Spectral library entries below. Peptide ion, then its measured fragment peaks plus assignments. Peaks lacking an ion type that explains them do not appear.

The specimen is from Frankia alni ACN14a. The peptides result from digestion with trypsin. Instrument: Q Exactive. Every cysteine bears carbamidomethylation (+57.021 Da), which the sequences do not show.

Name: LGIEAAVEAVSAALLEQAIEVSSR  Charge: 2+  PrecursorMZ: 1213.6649
171.113;7 b2,
175.119;10 y1,
242.150;6 int. AAV,
262.151;6 y2,
284.196;5 b3,
300.155;10 int. GIE,
349.182;29 y3,
353.181;6 int. LEQ-H2O,
371.192;21 int. LEQ,
413.239;8 b4,
442.228;30 int. LEQA,
448.251;21 y4,
456.284;7 a5,
466.266;5 b5-H2O,
484.277;14 b5,
527.320;10 a6,
555.313;25 b6,
577.294;24 y5,
626.388;7 a7,
654.383;17 b7,
690.378;11 y6,
761.414;16 y7,
783.424;17 b8,
836.450;5 b9-H2O,
854.461;28 b9,
889.473;23 y8,
953.528;11 b10,
1018.516;39 y9,
1131.600;39 y10,
1182.633;6 b13,
1244.685;37 y11,
1315.722;54 y12,
1386.759;39 y13,
1473.791;100 y14,
1572.860;43 y15,
1643.896;39 y16,
1772.946;48 y17,
1872.021;21 y18,
1943.055;12 y19
Confidence: very strong